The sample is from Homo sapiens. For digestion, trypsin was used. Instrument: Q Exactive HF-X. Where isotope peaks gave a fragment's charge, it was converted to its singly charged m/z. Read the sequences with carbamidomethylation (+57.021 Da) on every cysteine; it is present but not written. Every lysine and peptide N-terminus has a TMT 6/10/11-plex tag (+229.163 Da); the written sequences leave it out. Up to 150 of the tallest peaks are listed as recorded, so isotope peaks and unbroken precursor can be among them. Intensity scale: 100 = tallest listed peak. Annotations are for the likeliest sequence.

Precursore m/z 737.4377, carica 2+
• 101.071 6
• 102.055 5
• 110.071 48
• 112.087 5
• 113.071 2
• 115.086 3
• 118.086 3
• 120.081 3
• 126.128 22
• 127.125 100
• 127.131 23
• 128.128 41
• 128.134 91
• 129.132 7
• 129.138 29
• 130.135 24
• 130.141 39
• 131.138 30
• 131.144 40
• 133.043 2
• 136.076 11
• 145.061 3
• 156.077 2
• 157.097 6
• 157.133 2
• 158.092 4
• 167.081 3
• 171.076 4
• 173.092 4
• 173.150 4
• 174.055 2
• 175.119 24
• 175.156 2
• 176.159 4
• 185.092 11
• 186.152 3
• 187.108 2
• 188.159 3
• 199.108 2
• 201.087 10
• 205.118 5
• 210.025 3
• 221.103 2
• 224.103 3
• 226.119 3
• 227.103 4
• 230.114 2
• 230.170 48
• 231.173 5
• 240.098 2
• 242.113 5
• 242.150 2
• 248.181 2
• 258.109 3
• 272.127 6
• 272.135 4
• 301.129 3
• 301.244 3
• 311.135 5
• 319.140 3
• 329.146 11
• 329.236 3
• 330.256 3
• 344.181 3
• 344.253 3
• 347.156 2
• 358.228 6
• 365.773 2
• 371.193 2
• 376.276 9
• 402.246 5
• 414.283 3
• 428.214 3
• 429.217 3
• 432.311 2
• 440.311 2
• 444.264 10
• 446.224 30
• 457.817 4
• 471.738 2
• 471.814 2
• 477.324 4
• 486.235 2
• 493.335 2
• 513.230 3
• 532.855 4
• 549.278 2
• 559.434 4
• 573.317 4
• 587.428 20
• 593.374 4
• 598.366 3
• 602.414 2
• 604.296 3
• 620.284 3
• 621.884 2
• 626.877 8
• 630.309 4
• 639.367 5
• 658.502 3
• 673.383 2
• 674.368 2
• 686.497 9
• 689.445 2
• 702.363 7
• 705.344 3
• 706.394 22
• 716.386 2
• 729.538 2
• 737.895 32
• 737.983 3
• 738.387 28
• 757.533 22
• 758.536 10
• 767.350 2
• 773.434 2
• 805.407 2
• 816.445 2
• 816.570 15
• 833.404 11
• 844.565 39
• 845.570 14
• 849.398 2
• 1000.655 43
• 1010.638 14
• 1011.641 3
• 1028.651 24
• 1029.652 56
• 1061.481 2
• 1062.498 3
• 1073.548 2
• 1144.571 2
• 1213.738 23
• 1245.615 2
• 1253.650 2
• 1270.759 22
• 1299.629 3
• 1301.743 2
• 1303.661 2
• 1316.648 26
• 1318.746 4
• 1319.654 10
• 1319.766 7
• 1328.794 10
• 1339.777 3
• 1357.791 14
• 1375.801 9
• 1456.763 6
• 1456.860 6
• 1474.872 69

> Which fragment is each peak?
118.086 y1 | 205.118 y2 | 446.224 y5 | 630.309 y7 | 587.428 b1 | 686.497 b2 | 757.533 b3 | 844.565 b4 | 1028.651 b6 | 187.108 y2-18 | 428.214 y5-18 | 1010.638 b6-18 | 559.434 a1 | 658.502 a2 | 729.538 a3 | 816.570 a4 | 1000.655 a6 | 224.103 internal-PSG-18 | 242.113 internal-PSG | 329.146 internal-SPSG | 513.230 internal-PSPSGS | 230.170 tag ion | 126.128 reporter | 127.125 reporter | 127.131 reporter | 128.128 reporter | 128.134 reporter | 129.132 reporter | 129.138 reporter | 130.135 reporter | 130.141 reporter | 131.138 reporter | 131.144 reporter | 231.173 tag ion 13C | 758.536 b3 13C | 845.570 b4 13C | 1011.641 b6-18 13C

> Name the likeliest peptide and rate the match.
KVASPSPSGSV
Confidence: confident
Other contenders: none close